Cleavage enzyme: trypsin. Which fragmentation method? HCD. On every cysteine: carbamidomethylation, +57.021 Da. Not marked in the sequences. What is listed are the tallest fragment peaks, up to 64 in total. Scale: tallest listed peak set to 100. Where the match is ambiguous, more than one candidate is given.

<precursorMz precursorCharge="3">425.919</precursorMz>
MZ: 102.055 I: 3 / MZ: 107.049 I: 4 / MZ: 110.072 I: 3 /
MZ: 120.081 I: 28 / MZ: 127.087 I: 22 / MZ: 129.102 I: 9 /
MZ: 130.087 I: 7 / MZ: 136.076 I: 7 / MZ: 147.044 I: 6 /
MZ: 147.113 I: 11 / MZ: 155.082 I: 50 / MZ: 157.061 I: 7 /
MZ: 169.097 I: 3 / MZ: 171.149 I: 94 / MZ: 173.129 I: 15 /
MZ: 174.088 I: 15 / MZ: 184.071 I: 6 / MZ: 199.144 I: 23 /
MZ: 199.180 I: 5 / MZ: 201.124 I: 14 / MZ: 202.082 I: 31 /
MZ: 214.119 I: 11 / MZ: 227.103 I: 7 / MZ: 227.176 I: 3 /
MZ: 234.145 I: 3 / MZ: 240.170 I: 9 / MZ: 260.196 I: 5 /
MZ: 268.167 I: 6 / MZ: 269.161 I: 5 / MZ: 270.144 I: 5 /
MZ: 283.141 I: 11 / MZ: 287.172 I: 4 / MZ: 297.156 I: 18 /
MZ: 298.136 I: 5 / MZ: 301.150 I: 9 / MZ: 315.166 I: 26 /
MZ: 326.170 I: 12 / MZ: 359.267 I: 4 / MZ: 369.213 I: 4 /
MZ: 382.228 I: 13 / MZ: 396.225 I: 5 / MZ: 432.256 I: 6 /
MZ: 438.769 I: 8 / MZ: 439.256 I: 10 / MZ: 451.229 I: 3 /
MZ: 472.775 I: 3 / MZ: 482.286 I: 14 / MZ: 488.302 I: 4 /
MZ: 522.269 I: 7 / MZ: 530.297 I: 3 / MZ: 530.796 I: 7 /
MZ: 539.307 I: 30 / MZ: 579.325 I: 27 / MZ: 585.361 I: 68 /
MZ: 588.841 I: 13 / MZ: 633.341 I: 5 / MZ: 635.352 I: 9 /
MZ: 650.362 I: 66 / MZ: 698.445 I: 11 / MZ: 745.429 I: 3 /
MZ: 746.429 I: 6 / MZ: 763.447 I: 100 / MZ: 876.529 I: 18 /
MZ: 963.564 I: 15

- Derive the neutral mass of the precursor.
  Computed: 1274.735 Da. Method: (m/z − 1.00728) × 3.

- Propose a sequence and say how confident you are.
  VVNSILAFREK (prob. 99%)

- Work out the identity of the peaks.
  102.06 (Imm-E), 120.08 (Imm-F), 129.10 (y1-H2O), 130.09 (y1-NH3), 147.11 (y1), 171.15 (a2), 173.13 (int. SI-CO), 174.09 (int. NS-CO), 184.07 (int. NS-H2O), 199.14 (b2), 199.18 (int. IL-CO), 201.12 (int. SI), 202.08 (int. NS), 214.12 (int. VN), 227.18 (int. IL), 283.14 (int. VNS-H2O), 297.16 (int. NSI-H2O), 301.15 (int. VNS), 315.17 (int. NSI), 382.23 (y6++), 432.26 (y3), 438.77 (y7++), 482.29 (y8++), 488.30 (int. LAFR), 530.30 (y9-H2O++), 530.80 (y9-NH3++), 539.31 (y9++), 579.33 (y4), 588.84 (y10++), 633.34 (y5-NH3), 650.36 (y5), 745.43 (y6-H2O), 763.45 (y6), 876.53 (y7), 963.56 (y8)